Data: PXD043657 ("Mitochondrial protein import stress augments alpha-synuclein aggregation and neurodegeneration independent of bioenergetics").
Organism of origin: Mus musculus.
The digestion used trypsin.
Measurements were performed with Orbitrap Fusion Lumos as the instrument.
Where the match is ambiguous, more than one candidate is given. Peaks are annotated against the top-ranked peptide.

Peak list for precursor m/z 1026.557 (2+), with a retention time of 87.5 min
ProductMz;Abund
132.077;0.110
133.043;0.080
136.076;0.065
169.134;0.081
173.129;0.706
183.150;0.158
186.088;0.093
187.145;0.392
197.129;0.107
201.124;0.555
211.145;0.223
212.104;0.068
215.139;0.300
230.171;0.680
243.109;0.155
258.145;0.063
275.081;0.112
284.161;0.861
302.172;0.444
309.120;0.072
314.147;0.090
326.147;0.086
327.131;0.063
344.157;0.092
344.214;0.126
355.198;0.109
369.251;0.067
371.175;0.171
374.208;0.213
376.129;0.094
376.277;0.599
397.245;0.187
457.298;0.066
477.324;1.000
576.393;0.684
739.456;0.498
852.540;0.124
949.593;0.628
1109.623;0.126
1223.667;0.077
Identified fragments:
  477.324 y2
  284.161 b3-18
  173.129 a2
  576.393 y3
  230.171 whole tag
  949.593 y6
  376.277 y1
  201.124 b2
  739.456 y4
  302.172 b3
  187.145 int(IT-28)
  215.139 int(IT)
  211.145 int(PL)
  374.208 int(PLY)
  397.245 b4-18
  371.175 int(C[Carbamidomethyl]PL)
  183.150 int(PL-28)
  243.109 int(NQ)
  1109.623 y7
  852.540 y5
  275.081 int(NC[Carbamidomethyl])
  197.129 int(IT-18)
  376.129 int(TNC[Carbamidomethyl])
  186.088 int(AN)
  344.157 int(NQT)
  314.147 int(ANQ)
  326.147 int(NQT-18)
  133.043 C(cam) immonium
  1223.667 y8
  136.076 Y immonium
Candidate: SITIANQTNC[Carbamidomethyl]PLYVTK[TMT6plex]
Estimated confidence: 99%
Close rivals: -
Modifications: carbamidomethylation on C10 and a TMT 6/10/11-plex tag on K16; Backbone bonds with an ion: 10 of 15; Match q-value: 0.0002; From protein: Dihydropyrimidinase-related protein 2 (Dpysl2, O08553)